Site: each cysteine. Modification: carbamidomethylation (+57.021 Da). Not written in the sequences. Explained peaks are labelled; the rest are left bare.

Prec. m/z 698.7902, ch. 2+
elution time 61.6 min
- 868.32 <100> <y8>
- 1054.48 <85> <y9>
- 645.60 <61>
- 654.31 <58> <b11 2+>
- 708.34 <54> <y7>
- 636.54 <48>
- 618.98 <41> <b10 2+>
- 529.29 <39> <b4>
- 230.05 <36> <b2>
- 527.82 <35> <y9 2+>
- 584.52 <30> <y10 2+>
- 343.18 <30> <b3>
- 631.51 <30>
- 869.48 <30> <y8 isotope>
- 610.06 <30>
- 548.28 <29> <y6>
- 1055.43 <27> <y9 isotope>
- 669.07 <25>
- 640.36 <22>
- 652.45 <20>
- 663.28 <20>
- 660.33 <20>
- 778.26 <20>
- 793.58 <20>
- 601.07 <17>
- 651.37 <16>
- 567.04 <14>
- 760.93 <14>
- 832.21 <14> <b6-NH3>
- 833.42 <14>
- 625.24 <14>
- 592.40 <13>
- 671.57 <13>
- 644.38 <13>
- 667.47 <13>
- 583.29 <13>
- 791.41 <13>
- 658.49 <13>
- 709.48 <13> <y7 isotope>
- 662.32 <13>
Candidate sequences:
1. DNIWCCRSGSAA, probability 99%
Error: -0.1 ppm
Explained intensity: 55%
Source protein: Probable proteasome subunit beta type-1 (pre3, O43063)
Residues: 63-74
Observed mass: 1395.566 Da
Order not shown by the fragments: D1-N2, R7-S10

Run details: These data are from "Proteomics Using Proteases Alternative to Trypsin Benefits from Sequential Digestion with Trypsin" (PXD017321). The sample originates from Schizosaccharomyces pombe OY26. Sample conditions: strain: oy26; material: whole cell lysate; extract: in-gel digest with AspN. Proteins were proteolysed with Asp-N. Fragmentation by CID; spectra measured on LTQ Orbitrap Elite. Fragments were measured at unit resolution, so match them within 0.5 m/z.